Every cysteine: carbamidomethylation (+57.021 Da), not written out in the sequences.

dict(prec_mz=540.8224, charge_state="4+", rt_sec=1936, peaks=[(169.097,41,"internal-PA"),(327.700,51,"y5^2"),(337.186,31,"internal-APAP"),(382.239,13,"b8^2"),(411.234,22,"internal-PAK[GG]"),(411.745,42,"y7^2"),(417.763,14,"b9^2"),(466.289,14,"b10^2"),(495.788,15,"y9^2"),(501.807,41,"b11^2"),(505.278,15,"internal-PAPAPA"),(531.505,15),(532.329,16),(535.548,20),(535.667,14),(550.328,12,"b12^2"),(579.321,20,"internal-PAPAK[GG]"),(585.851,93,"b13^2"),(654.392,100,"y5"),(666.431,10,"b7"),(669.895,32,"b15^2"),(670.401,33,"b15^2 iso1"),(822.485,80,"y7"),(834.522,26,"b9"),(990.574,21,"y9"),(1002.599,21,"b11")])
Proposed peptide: VKKPAAAPAPAPAPAPAPAK[GG]PK
P(correct): 80%
Other contenders: VKKPAAAPAPAPAPAPAPAKPK[GG] (confidence 10%)
Too few site-determining ions to place the modification firmly.
From protein: Myosin light chain 1/3, skeletal muscle isoform (Myl1, P05977)
Position in protein: 7-28
Measured neutral mass: 2159.260 Da

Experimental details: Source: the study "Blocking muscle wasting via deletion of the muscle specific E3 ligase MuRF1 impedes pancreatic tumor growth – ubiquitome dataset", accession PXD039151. The sample was taken from Mus musculus. Sample details: material: tibialis anterior muscle (pooled); extract: diGly (K-ε-GG) ubiquitin remnant peptide enrichment. The proteins were cleaved with trypsin. Data were collected with HCD fragmentation on Orbitrap Fusion Lumos.